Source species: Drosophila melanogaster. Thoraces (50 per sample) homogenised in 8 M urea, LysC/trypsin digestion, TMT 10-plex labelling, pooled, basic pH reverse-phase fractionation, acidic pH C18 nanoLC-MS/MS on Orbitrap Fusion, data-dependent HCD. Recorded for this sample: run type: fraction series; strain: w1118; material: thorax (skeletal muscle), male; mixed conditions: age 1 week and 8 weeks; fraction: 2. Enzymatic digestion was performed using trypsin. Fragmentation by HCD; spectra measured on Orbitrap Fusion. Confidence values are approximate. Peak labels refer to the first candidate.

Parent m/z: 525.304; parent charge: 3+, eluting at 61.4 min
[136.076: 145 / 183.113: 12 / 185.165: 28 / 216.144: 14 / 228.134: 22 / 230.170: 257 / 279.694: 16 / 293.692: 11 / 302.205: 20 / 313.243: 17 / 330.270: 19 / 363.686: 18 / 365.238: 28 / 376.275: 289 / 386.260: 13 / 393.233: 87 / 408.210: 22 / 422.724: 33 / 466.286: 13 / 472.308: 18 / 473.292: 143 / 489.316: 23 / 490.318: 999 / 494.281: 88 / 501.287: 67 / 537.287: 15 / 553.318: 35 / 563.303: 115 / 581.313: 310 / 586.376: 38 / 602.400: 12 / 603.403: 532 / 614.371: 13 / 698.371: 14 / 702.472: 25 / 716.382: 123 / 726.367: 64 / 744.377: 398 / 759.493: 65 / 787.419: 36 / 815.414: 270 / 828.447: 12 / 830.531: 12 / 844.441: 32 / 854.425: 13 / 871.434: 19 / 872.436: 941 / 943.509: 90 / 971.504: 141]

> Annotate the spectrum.
136.076 -> Imm-Y | 228.134 -> int IN | 230.170 -> tag ion | 293.692 -> y3-NH3 2+ | 302.205 -> y3 2+ | 365.238 -> a1 | 376.275 -> y1 | 393.233 -> b1 | 466.286 -> a2 | 472.308 -> y2-H2O | 473.292 -> y2-NH3 | 490.318 -> y2 | 494.281 -> b2 | 553.318 -> a3 | 563.303 -> b3-H2O | 581.313 -> b3 | 586.376 -> y3-NH3 | 603.403 -> y3 | 702.472 -> y4 | 716.382 -> a4 | 726.367 -> b4-H2O | 744.377 -> b4 | 759.493 -> y5 | 787.419 -> a5 | 815.414 -> b5 | 830.531 -> y6 | 844.441 -> a6 | 854.425 -> b6-H2O | 872.436 -> b6 | 943.509 -> a7 | 971.504 -> b7

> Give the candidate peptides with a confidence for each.
(tmt)-YTSYAGVINK(tmt) (confidence 99%)

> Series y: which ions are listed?
y1, y2, y3, y4, y5 and y6.

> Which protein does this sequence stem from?
GH03305p (Phgdh, Q9VKI8), residues 316 to 325.

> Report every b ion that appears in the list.
b1, b2, b3, b4, b5, b6 and b7.

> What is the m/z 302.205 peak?
Assignment for m/z 302.205: y3 2+, i.e. the last 3 residues (INK), charge 2+.